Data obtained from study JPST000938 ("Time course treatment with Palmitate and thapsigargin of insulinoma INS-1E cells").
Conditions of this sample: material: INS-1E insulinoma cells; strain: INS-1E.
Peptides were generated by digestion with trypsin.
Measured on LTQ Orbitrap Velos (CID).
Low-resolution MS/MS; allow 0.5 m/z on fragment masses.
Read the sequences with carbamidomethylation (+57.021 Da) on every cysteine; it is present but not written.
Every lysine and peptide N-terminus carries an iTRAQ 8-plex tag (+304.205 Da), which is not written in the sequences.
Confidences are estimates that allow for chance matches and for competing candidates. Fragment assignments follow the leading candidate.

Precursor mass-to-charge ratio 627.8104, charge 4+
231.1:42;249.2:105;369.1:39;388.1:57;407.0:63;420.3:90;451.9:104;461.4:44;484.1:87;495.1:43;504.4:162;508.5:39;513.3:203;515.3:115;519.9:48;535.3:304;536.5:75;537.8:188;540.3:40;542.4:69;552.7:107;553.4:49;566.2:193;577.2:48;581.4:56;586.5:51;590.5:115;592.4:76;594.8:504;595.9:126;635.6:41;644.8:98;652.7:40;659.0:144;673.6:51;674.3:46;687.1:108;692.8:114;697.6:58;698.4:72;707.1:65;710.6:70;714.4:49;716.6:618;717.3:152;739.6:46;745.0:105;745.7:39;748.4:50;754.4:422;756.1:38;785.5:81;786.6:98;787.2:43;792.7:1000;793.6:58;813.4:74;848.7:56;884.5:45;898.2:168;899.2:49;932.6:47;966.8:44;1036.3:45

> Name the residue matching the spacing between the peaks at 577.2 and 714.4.
gap=137.2; residue=histidine (H); residue mass=137.1

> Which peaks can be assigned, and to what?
{"249.2": "y2", "577.2": "y6", "714.4": "y7", "813.4": "y8", "884.5": "y9", "659.0": "y16³⁺", "420.3": "b1", "535.3": "b2", "848.7": "b10²⁺", "566.2": "b10³⁺", "898.2": "b11²⁺", "966.8": "b12²⁺", "644.8": "b12³⁺", "692.8": "b14³⁺", "716.6": "b15³⁺", "754.4": "b16³⁺", "792.7": "b17³⁺", "231.1": "y2-H2O"}

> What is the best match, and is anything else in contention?
DDKHGGYENAVHSGALDD - 0.99

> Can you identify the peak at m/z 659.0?
The ion y16³⁺ gives the peak at m/z 659.0; it corresponds to the last 16 residues (KHGGYENAVHSGALDD), charge 3+.

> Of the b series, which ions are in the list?
b1, b2, b10, b11, b12, b14, b15, b16 and b17.